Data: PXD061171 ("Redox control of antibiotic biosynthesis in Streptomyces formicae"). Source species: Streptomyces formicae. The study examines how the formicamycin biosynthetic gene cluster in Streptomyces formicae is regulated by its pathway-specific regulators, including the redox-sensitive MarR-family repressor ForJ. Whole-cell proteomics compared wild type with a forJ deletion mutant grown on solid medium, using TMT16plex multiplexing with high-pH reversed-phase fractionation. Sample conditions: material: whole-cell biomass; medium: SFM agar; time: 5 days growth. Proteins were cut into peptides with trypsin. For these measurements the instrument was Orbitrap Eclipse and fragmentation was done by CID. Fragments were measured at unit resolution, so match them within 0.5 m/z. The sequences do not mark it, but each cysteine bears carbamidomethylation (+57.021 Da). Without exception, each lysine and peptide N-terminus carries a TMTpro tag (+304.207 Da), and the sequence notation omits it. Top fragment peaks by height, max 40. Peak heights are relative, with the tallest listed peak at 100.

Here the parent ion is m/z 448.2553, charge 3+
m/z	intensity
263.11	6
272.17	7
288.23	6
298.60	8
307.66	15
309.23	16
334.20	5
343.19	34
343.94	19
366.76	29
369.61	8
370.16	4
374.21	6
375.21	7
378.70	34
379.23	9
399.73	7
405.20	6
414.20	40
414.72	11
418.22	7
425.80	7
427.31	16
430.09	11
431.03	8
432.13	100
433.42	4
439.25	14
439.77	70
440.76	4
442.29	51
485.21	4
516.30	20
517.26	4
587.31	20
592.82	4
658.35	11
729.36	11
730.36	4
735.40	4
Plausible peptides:
1. HTAAAAAAQAR (99%)
Elemental formula: C50[13C]7H96N18[15N]2O17; Theoretical neutral mass: 1341.7438 Da; Precursor mass error: +0.2 ppm; Intensity explained: 38%; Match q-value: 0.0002; Protein match: Dihydroxyacetone kinase family protein (KY5_5746, A0A291QH07); Location: 413-423; Organism: Streptomyces formicae; Order taken from the database: Q9-R11
Annotated peaks:
263.11	6	none
272.17	7	b2++
288.23	6	none
298.60	8	none
307.66	15	b3++
309.23	16	none
334.20	5	none
343.19	34	b4++
343.94	19	none
366.76	29	none
369.61	8	none
370.16	4	none
374.21	6	y3+
375.21	7	none
378.70	34	b5++
379.23	9	none
399.73	7	none
405.20	6	none
414.20	40	none
414.72	11	b6++
418.22	7	none
425.80	7	none
427.31	16	y4-H2O+
430.09	11	none
431.03	8	none
432.13	100	none
433.42	4	none
439.25	14	none
439.77	70	none
440.76	4	none
442.29	51	b1+
485.21	4	b8++
516.30	20	y5+
517.26	4	y5+ isotope
587.31	20	y6+
592.82	4	none
658.35	11	y7+
729.36	11	y8+
730.36	4	y8+ isotope
735.40	4	none